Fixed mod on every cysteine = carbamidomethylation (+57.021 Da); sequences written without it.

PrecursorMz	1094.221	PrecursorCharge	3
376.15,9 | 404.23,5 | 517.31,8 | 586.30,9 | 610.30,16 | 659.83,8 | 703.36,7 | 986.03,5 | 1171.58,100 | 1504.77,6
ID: SVPADLHTLENVEVVYETLPGWQADISAAR (0.60)
Measured neutral mass: 3279.641 Da
Peak annotations: y11 (1171.58); y11++ (586.30); y5 (517.31); y7 (703.36); b14 (1504.77); y4 (404.23)

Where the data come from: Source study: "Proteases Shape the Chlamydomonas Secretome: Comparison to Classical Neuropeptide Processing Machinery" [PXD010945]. Organism of origin: Chlamydomonas reinhardtii. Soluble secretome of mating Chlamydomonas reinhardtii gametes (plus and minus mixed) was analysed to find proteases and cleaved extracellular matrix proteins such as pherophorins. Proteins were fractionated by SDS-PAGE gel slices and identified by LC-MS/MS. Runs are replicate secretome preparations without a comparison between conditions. The protease here was trypsin. Data were collected on Orbitrap Fusion.